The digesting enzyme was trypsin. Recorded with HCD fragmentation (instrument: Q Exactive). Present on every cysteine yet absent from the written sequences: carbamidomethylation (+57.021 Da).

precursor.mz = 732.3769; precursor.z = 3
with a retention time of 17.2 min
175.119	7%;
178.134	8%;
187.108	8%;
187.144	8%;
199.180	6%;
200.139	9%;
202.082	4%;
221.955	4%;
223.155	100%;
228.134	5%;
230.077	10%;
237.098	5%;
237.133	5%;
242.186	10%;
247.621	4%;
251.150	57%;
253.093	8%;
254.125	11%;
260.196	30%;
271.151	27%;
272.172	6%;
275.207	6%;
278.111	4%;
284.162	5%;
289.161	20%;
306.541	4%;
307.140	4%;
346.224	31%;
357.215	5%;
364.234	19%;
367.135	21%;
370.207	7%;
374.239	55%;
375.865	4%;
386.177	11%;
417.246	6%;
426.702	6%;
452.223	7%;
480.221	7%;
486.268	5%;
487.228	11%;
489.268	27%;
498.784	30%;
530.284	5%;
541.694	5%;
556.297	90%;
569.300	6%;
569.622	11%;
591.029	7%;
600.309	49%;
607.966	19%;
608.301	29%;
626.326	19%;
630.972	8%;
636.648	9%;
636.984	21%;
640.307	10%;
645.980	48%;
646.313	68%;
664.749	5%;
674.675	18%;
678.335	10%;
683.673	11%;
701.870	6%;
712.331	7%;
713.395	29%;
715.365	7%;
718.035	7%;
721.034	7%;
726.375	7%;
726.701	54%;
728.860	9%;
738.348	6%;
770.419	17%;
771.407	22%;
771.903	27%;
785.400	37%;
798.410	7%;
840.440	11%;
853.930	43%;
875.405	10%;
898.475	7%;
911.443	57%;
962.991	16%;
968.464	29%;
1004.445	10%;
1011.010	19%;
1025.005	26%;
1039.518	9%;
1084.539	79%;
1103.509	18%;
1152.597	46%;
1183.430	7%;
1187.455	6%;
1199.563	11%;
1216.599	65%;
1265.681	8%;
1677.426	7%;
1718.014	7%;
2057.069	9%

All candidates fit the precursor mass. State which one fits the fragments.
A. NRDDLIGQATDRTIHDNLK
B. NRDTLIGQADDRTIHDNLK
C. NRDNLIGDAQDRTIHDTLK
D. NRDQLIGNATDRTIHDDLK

B, that is, NRDTLIGQADDRTIHDNLK. b and y ions matched to peaks: 19 for A, 25 for B, 7 for C and 6 for D.

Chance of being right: 99%
Fragment ions:
200.14,internal NL-CO
202.08,internal DN-CO
223.16,internal IH-CO
228.13,internal NL
230.08,internal DN
242.19,y2-H2O
251.15,internal IH
253.09,internal HD
254.13,b2-NH3
260.20,y2
271.15,b2
357.22,y3-NH3
367.14,internal HDN
370.21,y6^2+
374.24,y3
386.18,b3
480.22,internal IHDN
486.27,internal RDTL
487.23,b4
489.27,y4
498.78,y8^2+
556.30,y9^2+
600.31,b5
626.33,y5
678.34,b12^2+
713.40,b6
726.38,precursor-H2O^3+
726.70,precursor-NH3^3+
728.86,b13^2+
770.42,b7
785.40,b14^2+
798.41,y14^2+
853.93,b15^2+
898.48,b8
911.44,b16^2+
962.99,y17^2+
968.46,b17^2+
1025.01,b18^2+
1084.54,b10
1199.56,b11